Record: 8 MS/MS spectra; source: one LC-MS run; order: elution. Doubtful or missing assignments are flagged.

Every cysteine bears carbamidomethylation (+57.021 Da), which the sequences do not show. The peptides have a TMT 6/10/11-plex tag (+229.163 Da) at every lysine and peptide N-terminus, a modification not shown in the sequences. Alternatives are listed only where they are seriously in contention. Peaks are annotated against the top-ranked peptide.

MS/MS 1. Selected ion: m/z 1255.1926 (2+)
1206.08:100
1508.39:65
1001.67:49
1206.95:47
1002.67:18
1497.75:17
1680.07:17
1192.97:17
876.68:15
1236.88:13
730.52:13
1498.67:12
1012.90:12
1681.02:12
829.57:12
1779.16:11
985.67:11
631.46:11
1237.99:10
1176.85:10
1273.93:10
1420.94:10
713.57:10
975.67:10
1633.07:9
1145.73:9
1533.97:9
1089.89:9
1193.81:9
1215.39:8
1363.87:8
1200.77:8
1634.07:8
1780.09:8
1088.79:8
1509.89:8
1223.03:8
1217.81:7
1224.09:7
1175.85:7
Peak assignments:
  631.46 b4
  713.57 y4
  730.52 b5
  829.57 b6
  876.68 y5
  975.67 y6
  1001.67 b8
  1002.67 b8 iso1
  1089.89 y19 2+
  1145.73 y8
  1217.81 b10-H2O
  1273.93 y10
  1363.87 b12
  1420.94 y11
  1533.97 b14
  1633.07 b15
  1634.07 b15 iso1
  1680.07 y14
  1681.02 y14 iso1
  1779.16 y15
  1780.09 y15 iso1
Assignment: TSVNVVGDSFGAGIVYHLSK selected as M+1
Reliability: confident, 99%
Precursor neutral mass: 2508.371 Da (M+1 peak)

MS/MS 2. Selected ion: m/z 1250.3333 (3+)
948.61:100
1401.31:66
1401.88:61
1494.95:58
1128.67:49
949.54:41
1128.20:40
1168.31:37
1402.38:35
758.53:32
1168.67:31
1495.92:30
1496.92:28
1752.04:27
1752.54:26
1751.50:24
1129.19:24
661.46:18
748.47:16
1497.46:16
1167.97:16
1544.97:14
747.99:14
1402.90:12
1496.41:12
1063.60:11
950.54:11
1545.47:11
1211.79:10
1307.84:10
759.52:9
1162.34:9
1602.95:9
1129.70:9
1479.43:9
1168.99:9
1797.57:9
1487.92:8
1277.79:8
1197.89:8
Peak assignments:
  758.53 y9 2+
  1167.97 b10
  1307.84 b22-H2O 2+
  1401.31 y8
  1487.92 y23-H2O 2+
  1602.95 y10
Assignment: QIDIGGGVVVNITQEDYDSN(deam)HFKAQALK selected as M+1
Reliability: unlikely, 30%
Other possibilities: QIDIGGGVVVN(deam)ITQEDYDSN(deam)HFKAQALK (unlikely, 15%); Q(deam)IDIGGGVVVNITQEDYDSN(deam)HFKAQALK (unlikely, 10%); QIDIGGGVVVNITQ(deam)EDYDSN(deam)HFKAQALK (unlikely, 5%)
Precursor neutral mass: 3747.978 Da (M+1 peak)

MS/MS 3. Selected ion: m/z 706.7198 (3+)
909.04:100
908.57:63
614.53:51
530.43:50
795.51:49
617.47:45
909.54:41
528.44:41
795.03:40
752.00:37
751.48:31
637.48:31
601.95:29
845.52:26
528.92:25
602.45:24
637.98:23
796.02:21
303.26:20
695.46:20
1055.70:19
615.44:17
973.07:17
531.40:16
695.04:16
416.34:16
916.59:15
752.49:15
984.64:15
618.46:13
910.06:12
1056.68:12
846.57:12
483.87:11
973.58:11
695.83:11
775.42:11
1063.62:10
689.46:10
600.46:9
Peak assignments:
  303.26 y2
  416.34 y3
  528.44 b8 2+
  530.43 y4
  531.40 y4 iso1
  601.95 b9 2+
  614.53 b4
  615.44 b4 iso1
  617.47 y5
  618.46 y5 iso1
  637.48 b10 2+
  695.04 b11 2+
  751.48 b12 2+
  795.03 b13 2+
  845.52 y7
  846.57 y7 iso1
  908.57 b15 2+
  916.59 y8
  984.64 b7
  1055.70 b8
  1056.68 b8 iso1
  1063.62 y9
Assignment: LSALPSWAFAN(deam)LSNLQR
Reliability: confident, 98%
Precursor neutral mass: 2117.138 Da

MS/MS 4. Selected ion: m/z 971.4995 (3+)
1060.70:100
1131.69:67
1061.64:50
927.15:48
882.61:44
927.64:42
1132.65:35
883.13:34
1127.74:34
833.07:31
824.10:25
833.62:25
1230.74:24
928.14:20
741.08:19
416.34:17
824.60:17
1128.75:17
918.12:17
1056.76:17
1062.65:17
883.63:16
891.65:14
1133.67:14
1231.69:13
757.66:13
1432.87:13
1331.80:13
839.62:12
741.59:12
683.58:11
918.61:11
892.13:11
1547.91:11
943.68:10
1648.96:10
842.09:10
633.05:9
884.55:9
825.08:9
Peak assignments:
  416.34 b1
  633.05 b8 2+
  683.58 b9 2+
  741.08 b10 2+
  757.66 b4
  833.07 b12-H2O 2+ or y22 3+
  842.09 b12 2+
  882.61 b13-H2O 2+
  891.65 b13 2+
  918.12 b14-H2O 2+
  927.15 b14 2+
  943.68 b5
  1056.76 b6
  1060.70 y9
  1061.64 y9 iso1
  1127.74 b7
  1128.75 b7 iso1
  1131.69 y10
  1132.65 y10 iso1
  1230.74 y11
  1231.69 y11 iso1
  1331.80 y12
  1432.87 y13
  1547.91 y14
  1648.96 y15
Assignment: WLVEWLAHTN(deam)TTVAPIYCASPPR
Reliability: confident, 98%
Precursor neutral mass: 2911.477 Da

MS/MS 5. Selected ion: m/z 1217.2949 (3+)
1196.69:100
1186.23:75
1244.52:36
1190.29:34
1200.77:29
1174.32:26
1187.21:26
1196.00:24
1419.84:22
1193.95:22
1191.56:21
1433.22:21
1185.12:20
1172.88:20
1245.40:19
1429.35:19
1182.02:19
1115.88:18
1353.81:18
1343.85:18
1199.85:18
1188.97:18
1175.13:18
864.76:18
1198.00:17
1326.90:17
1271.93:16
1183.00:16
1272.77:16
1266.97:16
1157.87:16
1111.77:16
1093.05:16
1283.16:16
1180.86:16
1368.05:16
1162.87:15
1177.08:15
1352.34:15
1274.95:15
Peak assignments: nothing assigned
Assignment: not identified
Precursor neutral mass: 3648.863 Da

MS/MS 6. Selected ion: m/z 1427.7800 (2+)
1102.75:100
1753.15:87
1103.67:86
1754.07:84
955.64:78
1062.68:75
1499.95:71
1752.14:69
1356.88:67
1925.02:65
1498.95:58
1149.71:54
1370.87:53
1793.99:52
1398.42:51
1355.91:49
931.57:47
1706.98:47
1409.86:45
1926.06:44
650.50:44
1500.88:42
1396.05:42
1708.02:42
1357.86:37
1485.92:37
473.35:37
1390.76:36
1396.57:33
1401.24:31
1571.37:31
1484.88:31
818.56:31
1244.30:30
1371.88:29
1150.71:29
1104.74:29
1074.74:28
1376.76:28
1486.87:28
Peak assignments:
  473.35 y2
  955.64 b6
  1074.74 a7
  1102.75 b7
  1103.67 b7 iso1
  1355.91 y9
  1484.88 y10
  1498.95 b11
  1752.14 y13
  1753.15 y13 iso1
Assignment: NQLLEQFPGIEPWLNQIMPK selected as M+1
Reliability: unlikely, 30%
Other possibilities: NQLLEQFPGIEPWLN(deam)QIMPK (unlikely, 15%); N(deam)QLLEQFPGIEPWLNQIMPK (unlikely, 10%); NQ(deam)LLEQFPGIEPWLNQIMPK (unlikely, 5%)
Precursor neutral mass: 2853.545 Da (M+1 peak)

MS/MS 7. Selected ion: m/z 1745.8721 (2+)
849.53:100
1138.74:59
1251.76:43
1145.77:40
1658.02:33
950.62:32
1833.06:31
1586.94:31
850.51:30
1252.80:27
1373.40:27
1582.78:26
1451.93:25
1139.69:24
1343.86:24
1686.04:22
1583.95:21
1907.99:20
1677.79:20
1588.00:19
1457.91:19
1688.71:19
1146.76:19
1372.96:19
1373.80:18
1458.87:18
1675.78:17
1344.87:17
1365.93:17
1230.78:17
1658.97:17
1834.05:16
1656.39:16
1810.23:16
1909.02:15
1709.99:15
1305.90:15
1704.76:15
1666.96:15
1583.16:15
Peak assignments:
  849.53 y6
  850.51 y6 iso1
  950.62 y7
  1138.74 y9
  1139.69 y9 iso1
  1230.78 b9
  1251.76 y10
  1252.80 y10 iso1
  1343.86 b10
  1344.87 b10 iso1
  1373.40 y23-H2O 2+
  1451.93 y12
  1457.91 b11
  1458.87 b11 iso1
  1582.78 y13
  1586.94 b12
  1588.00 b12 iso1
  1658.02 b13
  1658.97 b13 iso1
  1833.06 y15
  1834.05 y15 iso1
  1907.99 b15
  1909.02 b15 iso1
Assignment: GVFHGIENFINEASYMSILGMTPGFGDK selected as M+1
Reliability: possible, 40%
Other possibilities: GVFHGIENFIN(deam)EASYMSILGMTPGFGDK (possible, 40%); GVFHGIEN(deam)FINEASYMSILGMTPGFGDK (unlikely, 10%)
Precursor neutral mass: 3489.730 Da (M+1 peak)

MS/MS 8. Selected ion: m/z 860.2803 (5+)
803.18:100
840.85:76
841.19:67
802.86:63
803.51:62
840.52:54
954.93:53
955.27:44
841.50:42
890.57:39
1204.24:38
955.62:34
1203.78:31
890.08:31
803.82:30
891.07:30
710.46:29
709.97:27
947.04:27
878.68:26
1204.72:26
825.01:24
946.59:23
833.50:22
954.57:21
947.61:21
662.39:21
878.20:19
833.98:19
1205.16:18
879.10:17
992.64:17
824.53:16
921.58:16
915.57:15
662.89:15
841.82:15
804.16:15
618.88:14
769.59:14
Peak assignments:
  618.88 b9 2+
  662.39 b10 2+
  769.59 b12 2+
  803.18 y19 3+
  833.50 b13 2+
  840.85 y20 3+
  890.08 b14 2+
  946.59 b15 2+
  954.93 y23 3+
  1203.78 y19 2+
Assignment: LHIVDLSNN(deam)SLTQILPGTLIN(deam)LTNLTHLYLHNNK
Reliability: unlikely, 10%
Other possibilities: LHIVDLSN(deam)NSLTQILPGTLIN(deam)LTNLTHLYLHNNK (unlikely, 5%); LHIVDLSNN(deam)SLTQILPGTLINLTN(deam)LTHLYLHNNK (unlikely, 5%); LHIVDLSN(deam)NSLTQILPGTLINLTN(deam)LTHLYLHNNK (unlikely, 5%)
Precursor neutral mass: 4296.365 Da

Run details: Sample species: Mus musculus. The study asks whether the schizophrenia-associated A391T variant of the manganese transporter SLC39A8 changes protein N-glycosylation in the brain, using homozygous knock-in mice compared with wild type. Cortex N-glycopeptides from several mice were enriched, TMT-labelled, pooled and fractionated by high-pH reversed phase. These runs are fractions of one multiplexed pool. The sample: material: cerebral cortex; time: adult; extract: N-glycopeptides (HILIC and multi-lectin enrichment, PNGase F deglycosylated); fraction: 15. The proteins had been digested by trypsin. Instrument and fragmentation method: Orbitrap Fusion Lumos, CID. Fragment masses are of low resolution, good to about 0.5 m/z.